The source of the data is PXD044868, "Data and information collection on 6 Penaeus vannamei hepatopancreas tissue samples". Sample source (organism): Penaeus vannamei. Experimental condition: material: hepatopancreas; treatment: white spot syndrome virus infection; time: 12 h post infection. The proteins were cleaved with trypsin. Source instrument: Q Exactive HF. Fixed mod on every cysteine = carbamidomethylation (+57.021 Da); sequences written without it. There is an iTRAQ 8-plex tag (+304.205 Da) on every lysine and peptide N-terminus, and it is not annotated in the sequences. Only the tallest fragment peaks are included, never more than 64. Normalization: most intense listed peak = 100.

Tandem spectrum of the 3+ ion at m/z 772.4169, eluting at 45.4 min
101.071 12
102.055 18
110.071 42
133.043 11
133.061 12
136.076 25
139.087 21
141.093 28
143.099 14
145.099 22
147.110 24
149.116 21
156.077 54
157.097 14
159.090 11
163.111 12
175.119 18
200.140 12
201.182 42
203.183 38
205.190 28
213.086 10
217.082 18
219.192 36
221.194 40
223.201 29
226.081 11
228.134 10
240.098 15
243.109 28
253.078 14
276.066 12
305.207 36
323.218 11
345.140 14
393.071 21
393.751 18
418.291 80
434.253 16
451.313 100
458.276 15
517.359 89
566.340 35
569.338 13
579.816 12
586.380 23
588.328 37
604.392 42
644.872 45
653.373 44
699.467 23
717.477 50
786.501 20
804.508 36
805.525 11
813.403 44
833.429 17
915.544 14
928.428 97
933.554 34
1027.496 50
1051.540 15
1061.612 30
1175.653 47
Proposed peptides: {"LVSLSEQNLVDCSDK": 0.99}
PTMs: only the fixed ones
Formula: C84[13C]14H167N25[15N]2O34S
Precursor mass error: -0.5 ppm
Bond coverage: 14 of 14
Measured neutral mass: 2314.229 Da
Stretches of unproven order: none
Assignments: 101.071 (imm Q) | 102.055 (imm E) | 133.043 (imm C(cam)) | 200.140 (internal-NL-CO) | 217.082 (internal-SE) | 228.134 (internal-NL) | 243.109 (internal-QN) | 345.140 (internal-SEQ) | 418.291 (b(1)) | 451.313 (y(1)) | 517.359 (b(2)) | 566.340 (y(2)) | 586.380 (b(3)-H2O) | 604.392 (b(3)) | 653.373 (y(3)) | 699.467 (b(4)-H2O) | 717.477 (b(4)) | 786.501 (b(5)-H2O) | 804.508 (b(5)) | 813.403 (y(4)) | 915.544 (b(6)-H2O) | 928.428 (y(5)) | 933.554 (b(6)) | 1027.496 (y(6)) | 1061.612 (b(7)) | 1175.653 (b(8))